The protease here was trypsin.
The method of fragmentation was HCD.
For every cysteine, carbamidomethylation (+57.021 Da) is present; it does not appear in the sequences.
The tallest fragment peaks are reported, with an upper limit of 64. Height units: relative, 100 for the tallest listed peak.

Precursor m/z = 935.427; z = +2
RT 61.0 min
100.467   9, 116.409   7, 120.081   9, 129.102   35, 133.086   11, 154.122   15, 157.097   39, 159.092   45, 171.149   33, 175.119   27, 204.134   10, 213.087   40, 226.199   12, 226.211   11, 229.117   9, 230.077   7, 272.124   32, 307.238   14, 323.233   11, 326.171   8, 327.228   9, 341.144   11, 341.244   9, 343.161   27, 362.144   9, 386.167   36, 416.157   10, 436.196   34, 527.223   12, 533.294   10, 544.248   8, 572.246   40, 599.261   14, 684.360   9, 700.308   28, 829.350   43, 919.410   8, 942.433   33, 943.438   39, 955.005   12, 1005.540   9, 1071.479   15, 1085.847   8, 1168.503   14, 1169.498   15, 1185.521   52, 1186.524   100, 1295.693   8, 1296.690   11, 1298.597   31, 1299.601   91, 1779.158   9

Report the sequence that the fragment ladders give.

A neutral mass of 1868.839 Da follows from the precursor at m/z 935.427 with charge 2+.

y series from the C-terminal end, starting value H2O + H+ (19.018):
y1 175.119: +156.101 = R
y3 436.196: +261.077 = a mass that would fit C(+57.02) + T, or M(+15.99) + N
y4 599.261: +163.065 = Y
y5 700.308: +101.047 = T
y6 829.350: +129.042 = E
y7 942.433: +113.083 = L/I
y8 1071.479: +129.046 = E
y9 1185.521: +114.042 = N
y10 1298.597: +113.076 = L/I
What is left from the last y ion to MH+: 571.25 = an unresolved gap

Here is the b series, read from the N-terminus and starting from a proton (1.007):
b 157.097: +156.090 = a mass that would fit R, or G + V
b 272.124: +115.027 = D
b 386.167: +114.043 = N
b 572.246: +186.079 = W

Partial sequence: <gap 156.090>DNWLNELETY<gap 261.077>R. Mass does not tell L from I, so L stands for either.

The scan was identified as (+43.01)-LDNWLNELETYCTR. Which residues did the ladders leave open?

156.090: (+43.01)-L, 156.090 by calculation
261.077: C(+57.02)T, 261.078 by calculation
Its calculated mass is 1868.836 Da, and the precursor gives 1868.839.

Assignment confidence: 0.90
Peak annotations: 129.102 = a1; 157.097 = b1; 159.092 = imm. W; 175.119 = y1; 230.077 = internal-DN; 272.124 = b2; 386.167 = b3; 416.157 = internal-DNW; 436.196 = y3; 544.248 = a4; 572.246 = b4; 599.261 = y4; 700.308 = y5; 829.350 = y6; 942.433 = y7; 943.438 = y7 iso1; 1071.479 = y8; 1168.503 = y9-NH3; 1169.498 = y9-NH3 iso1; 1185.521 = y9; 1298.597 = y10